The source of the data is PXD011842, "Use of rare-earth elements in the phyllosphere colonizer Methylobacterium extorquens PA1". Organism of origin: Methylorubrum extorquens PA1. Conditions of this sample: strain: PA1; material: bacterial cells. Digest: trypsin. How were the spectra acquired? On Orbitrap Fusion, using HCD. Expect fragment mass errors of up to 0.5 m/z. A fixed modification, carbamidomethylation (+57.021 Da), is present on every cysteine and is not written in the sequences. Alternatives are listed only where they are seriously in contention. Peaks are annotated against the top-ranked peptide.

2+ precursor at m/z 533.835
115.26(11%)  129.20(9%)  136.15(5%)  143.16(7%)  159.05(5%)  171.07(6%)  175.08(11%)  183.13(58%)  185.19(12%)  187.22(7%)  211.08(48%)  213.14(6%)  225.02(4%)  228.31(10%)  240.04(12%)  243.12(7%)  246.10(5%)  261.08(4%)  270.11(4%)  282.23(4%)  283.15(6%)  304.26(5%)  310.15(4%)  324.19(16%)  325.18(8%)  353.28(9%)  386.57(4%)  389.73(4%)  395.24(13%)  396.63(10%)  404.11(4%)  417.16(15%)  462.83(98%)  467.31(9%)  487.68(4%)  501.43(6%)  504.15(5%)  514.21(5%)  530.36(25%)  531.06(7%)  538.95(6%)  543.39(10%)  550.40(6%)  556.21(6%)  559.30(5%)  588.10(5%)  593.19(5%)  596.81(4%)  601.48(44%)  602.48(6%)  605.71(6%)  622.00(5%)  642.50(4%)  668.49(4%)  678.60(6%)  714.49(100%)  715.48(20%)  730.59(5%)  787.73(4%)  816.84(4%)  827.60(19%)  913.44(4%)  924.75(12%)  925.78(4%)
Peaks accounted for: 115.26 a2, 143.16 b2, 175.08 y1, 240.04 b3, 304.26 y2, 353.28 b4, 417.16 y3, 462.83 y8(2+), 530.36 y4, 601.48 y5, 602.48 y5 isotope, 714.49 y6, 715.48 y6 isotope, 827.60 y7, 924.75 y8, 925.78 y8 isotope
Assignment: AAPLLALLER, 0.99
PTMs: none; Share of listed intensity explained: 51%; Observed mass: 1065.655 Da; Order taken from the database: none